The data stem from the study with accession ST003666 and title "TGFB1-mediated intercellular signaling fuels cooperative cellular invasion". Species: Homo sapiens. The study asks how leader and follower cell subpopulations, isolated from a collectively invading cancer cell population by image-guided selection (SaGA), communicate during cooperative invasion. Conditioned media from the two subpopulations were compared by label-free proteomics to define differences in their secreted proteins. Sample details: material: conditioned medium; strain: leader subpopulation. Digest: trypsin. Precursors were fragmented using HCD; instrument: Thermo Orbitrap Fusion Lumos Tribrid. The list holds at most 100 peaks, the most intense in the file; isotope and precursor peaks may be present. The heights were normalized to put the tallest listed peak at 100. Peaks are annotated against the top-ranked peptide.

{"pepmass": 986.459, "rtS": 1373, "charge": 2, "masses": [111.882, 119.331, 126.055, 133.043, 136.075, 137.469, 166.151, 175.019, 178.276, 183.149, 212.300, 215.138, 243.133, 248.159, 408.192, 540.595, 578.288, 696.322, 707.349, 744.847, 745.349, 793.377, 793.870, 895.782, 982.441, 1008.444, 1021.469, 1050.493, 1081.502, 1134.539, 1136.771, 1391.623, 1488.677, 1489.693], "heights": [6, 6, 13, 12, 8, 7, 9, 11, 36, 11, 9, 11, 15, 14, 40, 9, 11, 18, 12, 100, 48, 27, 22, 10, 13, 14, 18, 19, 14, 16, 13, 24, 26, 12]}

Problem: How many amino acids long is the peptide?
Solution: 18 amino acid residues.

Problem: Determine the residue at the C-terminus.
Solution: Lysine, i.e. K.

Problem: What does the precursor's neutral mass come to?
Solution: 1970.903 Da, calculated as (m/z − 1.00728) × 2.

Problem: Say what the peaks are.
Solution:
m/z 248.159: y2
m/z 408.192: y3
m/z 578.288: y5
m/z 707.349: y6
m/z 1021.469: y9
m/z 1134.539: y10
m/z 1391.623: y12
m/z 696.322: y12++
m/z 1488.677: y13
m/z 744.847: y13++
m/z 793.377: y14++
m/z 243.133: b2
m/z 215.138: a2
m/z 133.043: immonium C(cam)
m/z 745.349: y13++ isotope

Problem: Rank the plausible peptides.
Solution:
1) LEGSPPPC[Carbamidomethyl]LGQEEAVC[Carbamidomethyl]TK - 99%

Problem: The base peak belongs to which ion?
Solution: The peak at m/z 744.847 belongs to y13++, i.e. the last 13 residues (PPCLGQEEAVCTK), charge 2+.

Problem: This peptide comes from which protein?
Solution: A-kinase anchor protein 12 (AKAP12, Q02952), residues 1392 to 1409.

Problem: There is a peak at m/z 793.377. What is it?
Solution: m/z 793.377 is due to y14++, that is, the last 14 residues (PPPCLGQEEAVCTK), charge 2+.